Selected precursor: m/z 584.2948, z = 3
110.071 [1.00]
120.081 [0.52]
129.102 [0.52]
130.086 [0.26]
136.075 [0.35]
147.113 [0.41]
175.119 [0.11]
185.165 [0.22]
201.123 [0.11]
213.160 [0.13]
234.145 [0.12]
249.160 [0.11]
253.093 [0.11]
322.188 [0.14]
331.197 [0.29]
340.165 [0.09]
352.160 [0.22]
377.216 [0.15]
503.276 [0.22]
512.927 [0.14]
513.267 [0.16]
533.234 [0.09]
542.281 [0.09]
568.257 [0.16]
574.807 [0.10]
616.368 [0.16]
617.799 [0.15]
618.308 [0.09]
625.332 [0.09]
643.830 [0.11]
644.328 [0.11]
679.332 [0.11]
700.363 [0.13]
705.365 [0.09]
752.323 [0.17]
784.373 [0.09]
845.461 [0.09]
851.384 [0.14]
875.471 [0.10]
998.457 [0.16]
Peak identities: 147.11 y1 +K, 234.15 y2 +S, 331.20 y3 +P, 503.28 y5 +TA, 616.37 y6 +I, 377.22 y7²⁺ +H, 643.83 y12²⁺, 700.36 y13²⁺ +L, 512.93 y14³⁺ +H, 352.16 b3 +VDH, 752.32 b7, 851.38 b8 +V, 998.46 b9 +F, 568.26 b10²⁺ +H, 129.10 y1-H2O, 130.09 y1-NH3, 253.09 int DH, 110.07 immonium H, 120.08 immonium F, 644.33 y12²⁺ M+1
Putative peptide: VDHLDGDVFHITAPSK (prob. 99%)
Calculated mass: 1749.8686 Da
Matched intensity: 67%
Protein: Versican core protein (Vcan, Q62059)
Protein positions: 245-260
Protein's organism: Mus musculus
Neutral mass: 1749.863 Da
Order not shown by the fragments: V1-D2, D5-D7, T12-A13

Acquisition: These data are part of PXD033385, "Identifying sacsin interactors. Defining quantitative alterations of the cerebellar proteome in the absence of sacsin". Species listed for the study: Homo sapiens and Mus musculus. Sample conditions: strain: C57BL/6; material: cerebellum; genotype: Sacs knockout; extract: whole tissue lysate (8 M urea); method: Orbitrap Exploris 480. Proteins were subjected to digestion with trypsin. Fragment ions were generated by HCD.